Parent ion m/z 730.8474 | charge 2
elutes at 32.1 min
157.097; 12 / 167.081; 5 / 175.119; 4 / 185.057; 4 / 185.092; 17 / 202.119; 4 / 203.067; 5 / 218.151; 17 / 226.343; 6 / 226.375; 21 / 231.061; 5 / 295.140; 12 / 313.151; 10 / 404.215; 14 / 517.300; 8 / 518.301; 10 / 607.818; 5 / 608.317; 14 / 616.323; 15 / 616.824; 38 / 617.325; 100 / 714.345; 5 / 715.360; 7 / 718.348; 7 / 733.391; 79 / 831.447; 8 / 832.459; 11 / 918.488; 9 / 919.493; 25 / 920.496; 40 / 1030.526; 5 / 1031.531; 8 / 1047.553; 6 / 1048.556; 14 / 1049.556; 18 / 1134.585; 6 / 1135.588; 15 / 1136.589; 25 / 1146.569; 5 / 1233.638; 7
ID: DDPSQSTNVLGEAK, probable, 90%
Mods: none
Formula: C59H97N17O26
Monoisotopic mass: 1459.6791 Da
Intensity explained: 9%
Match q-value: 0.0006
Protein match: Immunoglobulin G-binding protein A (spa, P38507)
Protein positions: 131-144
Species: Staphylococcus aureus
Neutral mass: 1459.680 Da
Fragment assignments:
y2	218.151
y4	404.215
y9	918.488
y5	517.300
b2	231.061
a2	203.067

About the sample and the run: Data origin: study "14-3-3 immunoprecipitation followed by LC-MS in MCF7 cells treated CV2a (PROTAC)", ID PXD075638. Material from Homo sapiens was analysed. Pan-14-3-3 antibody immunoprecipitation from 1 mg lysate on protein A/G magnetic beads, on-bead trypsin digestion, C18 desalting; nanoLC C18 50 cm, 68 min gradient, Orbitrap Exploris 480, DDA HCD positive mode. Enzymatic digestion was performed using trypsin. Note that the data were acquired on Orbitrap Exploris 480 with HCD fragmentation.